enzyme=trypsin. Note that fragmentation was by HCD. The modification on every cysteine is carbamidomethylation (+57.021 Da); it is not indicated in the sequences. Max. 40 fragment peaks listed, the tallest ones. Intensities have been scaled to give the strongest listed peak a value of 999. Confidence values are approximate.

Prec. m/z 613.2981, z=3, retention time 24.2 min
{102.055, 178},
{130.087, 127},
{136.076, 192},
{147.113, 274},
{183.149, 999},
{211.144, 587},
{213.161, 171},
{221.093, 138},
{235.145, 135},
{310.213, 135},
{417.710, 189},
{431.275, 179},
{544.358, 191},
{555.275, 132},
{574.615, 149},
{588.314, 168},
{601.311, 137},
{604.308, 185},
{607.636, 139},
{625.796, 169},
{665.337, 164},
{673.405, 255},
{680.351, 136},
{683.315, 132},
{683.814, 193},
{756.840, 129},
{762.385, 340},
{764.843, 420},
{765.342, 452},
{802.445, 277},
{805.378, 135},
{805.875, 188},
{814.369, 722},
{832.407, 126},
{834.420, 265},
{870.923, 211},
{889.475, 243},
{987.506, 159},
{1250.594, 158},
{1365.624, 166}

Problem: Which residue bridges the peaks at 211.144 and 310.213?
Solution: The spacing of 99.069 matches valine (V), whose residue mass is 99.068.

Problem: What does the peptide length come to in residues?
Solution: The peptide is 15 residues long.

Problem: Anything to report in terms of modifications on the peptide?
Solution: Modifications to report: none.

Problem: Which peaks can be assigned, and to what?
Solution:
147.113  y1 +K
431.275  y3 +QR
544.358  y4 +I
673.405  y5 +E
802.445  y6 +E
889.475  y7 +S
1250.594  y10 +SCN
625.796  y10²⁺
1365.624  y11 +D
683.315  y11²⁺
764.843  y12²⁺ +Y
814.369  y13²⁺ +V
870.923  y14²⁺ +I
211.144  b2 +PI
310.213  b3 +V
588.314  b5 +YD
130.087  y1-NH3
805.378  y13-H2O²⁺
805.875  y13-NH3²⁺
183.149  a2
213.161  internal IV
102.055  imm E
136.076  imm Y
683.814  y11²⁺ 13C
765.342  y12²⁺ 13C

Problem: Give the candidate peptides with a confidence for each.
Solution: PIVYDSCNSEEIQRK - firm, 99%